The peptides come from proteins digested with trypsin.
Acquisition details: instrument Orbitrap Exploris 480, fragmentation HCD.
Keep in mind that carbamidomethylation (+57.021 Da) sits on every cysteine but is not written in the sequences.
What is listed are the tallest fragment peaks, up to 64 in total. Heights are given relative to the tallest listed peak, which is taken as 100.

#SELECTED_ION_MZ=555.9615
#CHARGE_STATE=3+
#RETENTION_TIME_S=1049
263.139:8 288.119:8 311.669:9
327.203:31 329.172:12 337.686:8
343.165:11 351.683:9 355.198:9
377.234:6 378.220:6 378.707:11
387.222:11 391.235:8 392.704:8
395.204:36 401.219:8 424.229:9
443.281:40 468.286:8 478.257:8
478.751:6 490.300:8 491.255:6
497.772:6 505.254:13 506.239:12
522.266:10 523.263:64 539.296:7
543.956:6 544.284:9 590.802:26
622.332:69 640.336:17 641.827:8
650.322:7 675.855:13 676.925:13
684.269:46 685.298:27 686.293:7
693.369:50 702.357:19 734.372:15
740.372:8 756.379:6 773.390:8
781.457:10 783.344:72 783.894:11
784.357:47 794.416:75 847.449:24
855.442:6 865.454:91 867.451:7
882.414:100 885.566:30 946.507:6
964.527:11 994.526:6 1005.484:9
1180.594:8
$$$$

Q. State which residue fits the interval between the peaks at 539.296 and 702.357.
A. The observed gap, 163.061, agrees with the residue mass of tyrosine (Y), 163.063.

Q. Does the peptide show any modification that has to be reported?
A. No, none.

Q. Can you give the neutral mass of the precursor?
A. The value is 1664.863 Da, the product of (m/z − 1.00728) and 3.

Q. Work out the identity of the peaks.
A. 395.204 [y3]; 523.263 [y4]; 622.332 [y5]; 311.669 [y5(2+)]; 693.369 [y6]; 794.416 [y7]; 865.454 [y8]; 964.527 [y9]; 539.296 [b5]; 702.357 [b6]; 351.683 [b6(2+)]; 401.219 [b7(2+)]; 505.254 [y4-H2O]; 506.239 [y4-NH3]; 847.449 [y8-H2O]; 424.229 [y8-H2O(2+)]; 946.507 [y9-H2O]; 522.266 [b5-NH3]; 343.165 [b6-NH3(2+)]; 392.704 [b7-NH3(2+)]; 855.442 [b8-NH3]; 478.257 [b9-H2O(2+)]; 478.751 [b9-NH3(2+)]; 263.139 [int YV]

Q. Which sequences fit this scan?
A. QKGPQYVATAVQGYR
Probability: 0.99
Competing matches: none in contention

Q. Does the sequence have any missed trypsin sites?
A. 1 in total, after K2.

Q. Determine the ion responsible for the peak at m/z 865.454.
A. Ion: y8. m/z: 865.454. Corresponds to the last 8 residues (ATAVQGYR), charge 1+.

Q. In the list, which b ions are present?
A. b5, b6 and b7.

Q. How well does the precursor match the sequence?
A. The deviation from the calculated m/z of 555.9618 is -0.5 ppm.